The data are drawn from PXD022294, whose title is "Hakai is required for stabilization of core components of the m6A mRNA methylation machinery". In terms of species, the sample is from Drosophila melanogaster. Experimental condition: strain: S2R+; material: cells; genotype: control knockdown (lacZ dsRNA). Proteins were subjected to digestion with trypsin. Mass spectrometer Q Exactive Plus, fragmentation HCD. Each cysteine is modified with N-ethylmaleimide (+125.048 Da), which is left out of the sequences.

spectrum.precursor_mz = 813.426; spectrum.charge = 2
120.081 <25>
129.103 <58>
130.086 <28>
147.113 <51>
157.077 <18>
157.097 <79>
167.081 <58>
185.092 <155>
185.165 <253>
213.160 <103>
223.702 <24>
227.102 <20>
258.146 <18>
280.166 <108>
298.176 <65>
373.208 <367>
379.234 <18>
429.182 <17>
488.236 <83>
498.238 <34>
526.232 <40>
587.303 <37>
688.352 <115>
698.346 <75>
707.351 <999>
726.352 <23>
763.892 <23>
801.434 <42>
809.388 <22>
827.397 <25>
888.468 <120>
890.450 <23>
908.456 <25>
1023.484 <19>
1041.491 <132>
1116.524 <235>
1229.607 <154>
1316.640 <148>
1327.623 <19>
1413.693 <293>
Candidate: VLPSLCSLTVDPEK (confidence 0.99)
Mods: only the fixed ones
Theoretical neutral mass: 1624.8382 Da
Bonds covered: 12 of 13
Species: Drosophila melanogaster
Precursor neutral mass: 1624.837 Da
Matched peaks:
120.081 <25> "n/a"
129.103 <58> "y1-H2O"
130.086 <28> "y1-NH3"
147.113 <51> "y1"
157.077 <18> "n/a"
157.097 <79> "internal PS-CO"
167.081 <58> "internal PS-H2O"
185.092 <155> "internal PS"
185.165 <253> "a2"
213.160 <103> "b2"
223.702 <24> "n/a"
227.102 <20> "internal PE"
258.146 <18> "y2-H2O"
280.166 <108> "internal LPS-H2O"
298.176 <65> "internal LPS"
373.208 <367> "y3"
379.234 <18> "b4-H2O"
429.182 <17> "internal SLC"
488.236 <83> "y4"
498.238 <34> "n/a"
526.232 <40> "internal PSLC"
587.303 <37> "y5"
688.352 <115> "y6"
698.346 <75> "y12-H2O^2"
707.351 <999> "y12^2"
726.352 <23> "internal PSLCSL"
763.892 <23> "y13^2"
801.434 <42> "y7"
809.388 <22> "n/a"
827.397 <25> "n/a"
888.468 <120> "y8"
890.450 <23> "n/a"
908.456 <25> "n/a"
1023.484 <19> "n/a"
1041.491 <132> "n/a"
1116.524 <235> "y9"
1229.607 <154> "y10"
1316.640 <148> "y11"
1327.623 <19> "n/a"
1413.693 <293> "y12"